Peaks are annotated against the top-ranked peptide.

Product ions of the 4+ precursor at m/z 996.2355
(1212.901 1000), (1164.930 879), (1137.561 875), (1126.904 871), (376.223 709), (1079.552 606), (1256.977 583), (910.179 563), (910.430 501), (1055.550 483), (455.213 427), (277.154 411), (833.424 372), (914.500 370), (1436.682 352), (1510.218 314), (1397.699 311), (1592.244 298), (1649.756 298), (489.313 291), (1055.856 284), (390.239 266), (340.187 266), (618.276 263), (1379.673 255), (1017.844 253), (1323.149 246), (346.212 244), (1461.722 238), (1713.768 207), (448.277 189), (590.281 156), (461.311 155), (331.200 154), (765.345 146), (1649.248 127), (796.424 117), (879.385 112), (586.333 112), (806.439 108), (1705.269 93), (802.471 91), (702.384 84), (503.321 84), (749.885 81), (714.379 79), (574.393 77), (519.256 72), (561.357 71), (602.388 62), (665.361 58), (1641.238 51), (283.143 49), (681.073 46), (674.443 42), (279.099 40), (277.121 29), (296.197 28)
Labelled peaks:
y29+++: 1212.901
y17++: 1079.552
int PIED: 455.213
y23++: 1436.682
y24++: 1510.218
y26++ iso1: 1649.756
int PIE: 340.187
int PIEDY: 618.276
y22++: 1379.673
b3: 346.212
y27++: 1713.768
int PIEDYF: 765.345
y26++: 1649.248
y12++: 806.439
y27-NH3++: 1705.269
y6: 802.471
y11++: 749.885
Best candidate: VFVPIEDYFNNEELDSEDSKLRFETYSLLWQR - fairly high
Modified residues: none | Calculated mass: 3980.9109 Da | Error: +0.5 ppm | Backbone bonds with an ion: 10 of 31 | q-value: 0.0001 | Protein: Origin recognition complex subunit 3 (Orc3, Q9JK30) | Position in protein: 29-60 | Protein's organism: Mus musculus | Observed mass: 3980.913 Da | Residues the ladder does not order: V1-V3, P4-I5, D7-Y8, N11-D15, S16-K20, R22-Y26, S27-R32
Probably mixed in: VLYLLSQLQQSQMTEKQLEESVSEKEQQLLSTLK (4+, m/z 995.53): b3 376.223, y4 448.277, y5 561.357, b5 602.388, y6 674.443

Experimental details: The sample was obtained from Mus musculus. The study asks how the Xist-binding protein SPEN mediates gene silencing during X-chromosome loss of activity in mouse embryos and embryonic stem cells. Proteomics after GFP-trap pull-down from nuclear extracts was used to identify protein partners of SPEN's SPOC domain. Digested with trypsin. The instrument in this experiment was Q Exactive HF-X; ions were fragmented by HCD.